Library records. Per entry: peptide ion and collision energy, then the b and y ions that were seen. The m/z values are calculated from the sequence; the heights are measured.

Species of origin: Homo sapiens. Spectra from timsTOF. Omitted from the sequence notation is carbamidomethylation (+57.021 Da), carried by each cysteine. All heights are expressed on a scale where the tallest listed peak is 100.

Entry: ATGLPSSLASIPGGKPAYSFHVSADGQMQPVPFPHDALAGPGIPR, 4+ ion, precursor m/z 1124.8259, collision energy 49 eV
(596.35,100) y6
(343.20,70) b4
(851.51,58) y9
(722.89,11) y14^2
(1020.53,11) b21^2

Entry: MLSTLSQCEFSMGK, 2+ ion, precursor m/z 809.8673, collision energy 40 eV
(858.35,100) y7
(633.33,67) b6
(433.21,62) b4
(1186.52,61) y10
(422.21,53) y4
(1287.57,49) y11
(986.41,46) y8
(546.30,44) b5
(698.32,42) y6
(1073.44,40) y9
(1197.53,38) b10
(1374.60,17) y12
(761.39,17) b7
(1487.69,8) y13

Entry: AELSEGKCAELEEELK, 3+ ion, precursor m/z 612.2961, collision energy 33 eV
(717.84,100) y12^2
(438.20,81) b8^2
(560.76,70) y9^2
(653.32,64) y11^2
(788.35,47) b14^2
(445.23,46) y7^2
(760.41,34) y6
(260.20,34) y2
(659.30,30) b12^2
(1305.64,23) y11
(960.49,21) y8
(875.39,10) b8
(1120.52,6) y9

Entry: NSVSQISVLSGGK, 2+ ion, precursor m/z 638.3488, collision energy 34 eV
(301.15,100) b3
(560.34,77) y6
(760.46,62) y8
(647.37,60) y7
(888.51,55) y9
(461.27,48) y5
(202.08,43) b2
(348.19,40) y4
(975.55,31) y10
(261.16,30) y3
(1074.62,21) y11
(388.18,20) b4
(204.13,16) y2

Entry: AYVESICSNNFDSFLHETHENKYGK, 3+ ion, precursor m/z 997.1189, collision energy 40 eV
(621.80,100) y10^2
(367.20,90) y3
(553.27,90) y9^2
(334.18,82) b3
(550.25,78) b5
(1164.01,76) y19^2
(1084.00,72) y18^2
(1328.59,72) y22^2
(463.22,61) b4
(663.33,47) b6
(823.37,29) b7

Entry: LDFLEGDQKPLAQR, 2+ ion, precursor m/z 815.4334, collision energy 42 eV
(1141.60,100) y10
(229.12,94) b2
(584.35,80) y5
(376.19,76) b3
(790.36,74) b7
(303.18,54) y2
(374.21,54) y3
(840.51,53) y7
(1046.52,43) b9
(489.27,41) b4
(675.33,41) b6
(1143.57,37) b10
(955.53,36) y8
(1254.68,31) y11
(712.45,24) y6
(1012.55,24) y9

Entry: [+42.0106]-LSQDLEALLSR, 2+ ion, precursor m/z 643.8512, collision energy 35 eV
(688.40,100) y6
(486.22,55) b4
(801.48,45) y7
(1044.57,42) y9
(916.51,36) y8
(599.30,22) b5

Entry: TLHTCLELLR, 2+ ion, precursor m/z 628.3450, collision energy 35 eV
(904.49,100) y7
(803.44,30) y6
(401.29,25) y3
(726.36,24) b6
(643.41,22) y5
(288.20,22) y2
(453.25,20) b4
(215.14,20) b2
(613.28,18) b5
(352.20,16) b3
(530.33,16) y4
(855.40,14) b7
(1041.55,7) y8

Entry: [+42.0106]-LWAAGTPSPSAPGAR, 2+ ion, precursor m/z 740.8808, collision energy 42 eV
(940.48,100) y10
(303.18,67) y3
(655.35,63) y7
(400.23,60) y4
(342.18,59) b2
(413.22,54) b3
(739.38,19) b7
(826.41,7) b8

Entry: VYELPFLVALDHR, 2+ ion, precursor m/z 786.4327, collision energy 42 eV
(312.18,100) y2
(749.39,70) b6
(263.14,59) b2
(392.18,46) b3
(1067.60,45) y9
(611.33,37) y5
(710.39,37) y6
(823.48,34) y7
(505.27,30) b4
(1309.73,26) y11
(1180.68,14) y10